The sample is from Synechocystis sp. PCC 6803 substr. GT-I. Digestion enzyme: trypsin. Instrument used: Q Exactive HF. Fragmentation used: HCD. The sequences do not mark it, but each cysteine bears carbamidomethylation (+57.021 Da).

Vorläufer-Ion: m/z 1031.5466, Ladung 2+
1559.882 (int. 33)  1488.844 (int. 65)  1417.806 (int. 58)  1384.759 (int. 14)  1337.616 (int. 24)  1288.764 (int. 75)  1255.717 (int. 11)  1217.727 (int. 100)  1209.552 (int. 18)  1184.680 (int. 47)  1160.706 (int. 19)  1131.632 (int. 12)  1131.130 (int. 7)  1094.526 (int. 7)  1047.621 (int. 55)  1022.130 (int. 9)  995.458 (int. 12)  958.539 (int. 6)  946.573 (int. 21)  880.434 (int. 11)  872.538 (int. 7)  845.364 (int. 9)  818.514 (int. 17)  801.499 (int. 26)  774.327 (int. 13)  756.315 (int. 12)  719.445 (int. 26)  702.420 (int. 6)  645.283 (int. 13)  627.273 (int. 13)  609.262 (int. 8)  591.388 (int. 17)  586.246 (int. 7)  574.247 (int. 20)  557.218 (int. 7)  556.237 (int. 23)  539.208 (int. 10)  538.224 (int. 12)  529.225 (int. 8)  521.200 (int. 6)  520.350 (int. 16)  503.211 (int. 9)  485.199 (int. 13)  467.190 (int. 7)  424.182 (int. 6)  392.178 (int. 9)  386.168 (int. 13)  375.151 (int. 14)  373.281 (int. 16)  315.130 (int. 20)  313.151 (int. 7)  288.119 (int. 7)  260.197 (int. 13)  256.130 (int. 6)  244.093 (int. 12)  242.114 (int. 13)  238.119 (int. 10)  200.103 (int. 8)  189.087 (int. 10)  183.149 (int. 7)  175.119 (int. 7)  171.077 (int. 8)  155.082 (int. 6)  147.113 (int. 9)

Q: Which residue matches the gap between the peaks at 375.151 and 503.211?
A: The peaks are 128.060 apart, matching glutamine (Q) with residue mass 128.059.

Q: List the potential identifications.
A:
1. STADQAAEAGLTQVQAFLLK, near certain

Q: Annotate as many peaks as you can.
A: 147.113 -> y1, 171.077 -> b2-H2O, 189.087 -> b2, 200.103 -> internal-QA, 242.114 -> b3-H2O, 244.093 -> internal-DQ, 260.197 -> y2, 288.119 -> internal-TAD, 315.130 -> internal-ADQ, 373.281 -> y3, 375.151 -> b4, 386.168 -> internal-ADQA, 485.199 -> b5-H2O, 503.211 -> b5, 520.350 -> y4, 556.237 -> b6-H2O, 557.218 -> b6-NH3, 574.247 -> b6, 591.388 -> y5, 627.273 -> b7-H2O, 645.283 -> b7, 702.420 -> y6-NH3, 719.445 -> y6, 756.315 -> b8-H2O, 774.327 -> b8, 818.514 -> y7, 845.364 -> b9, 946.573 -> y8, 1047.621 -> y9, 1160.706 -> y10, 1217.727 -> y11, 1288.764 -> y12, 1417.806 -> y13, 1488.844 -> y14, 1559.882 -> y15

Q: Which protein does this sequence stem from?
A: Sll1268 protein (sll1268, P73549), residues 70 to 89.

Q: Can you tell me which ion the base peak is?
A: The peak at m/z 1217.727 comes from y11, that is, the last 11 residues (GLTQVQAFLLK), charge 1+.

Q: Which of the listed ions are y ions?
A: y1, y2, y3, y4, y5, y6, y7, y8, y9, y10, y11, y12, y13, y14 and y15.